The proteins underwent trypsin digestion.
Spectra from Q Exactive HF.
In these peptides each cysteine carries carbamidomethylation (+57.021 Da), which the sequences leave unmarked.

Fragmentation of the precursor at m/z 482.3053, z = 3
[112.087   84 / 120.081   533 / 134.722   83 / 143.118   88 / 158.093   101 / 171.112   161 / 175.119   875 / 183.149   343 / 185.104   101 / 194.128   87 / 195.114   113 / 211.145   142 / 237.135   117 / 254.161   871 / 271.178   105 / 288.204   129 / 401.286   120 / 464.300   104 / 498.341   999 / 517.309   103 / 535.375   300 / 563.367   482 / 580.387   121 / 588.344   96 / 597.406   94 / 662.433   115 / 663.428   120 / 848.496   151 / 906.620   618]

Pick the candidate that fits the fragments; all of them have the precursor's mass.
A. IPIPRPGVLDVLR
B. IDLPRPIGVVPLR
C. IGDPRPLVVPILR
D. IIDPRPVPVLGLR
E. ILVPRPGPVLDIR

Answer: C (IGDPRPLVVPILR). For the b and y ions, the match counts are 3 for A, 2 for B, 9 for C, 2 for D and 2 for E.

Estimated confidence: high
Labelled peaks: 498.341 (y4), 175.119 (y1), 254.161 (PR internal), 906.620 (y8), 563.367 (PRPLV internal), 183.149 (PL-28 internal), 171.112 (b2), 848.496 (b8), 211.145 (PL internal), 288.204 (y2), 580.387 (y10^2), 401.286 (y3), 662.433 (PRPLVV internal), 271.178 (y2-17), 464.300 (PRPL internal), 158.093 (y1-17), 597.406 (y5), 143.118 (a2), 112.087 (imm R-17)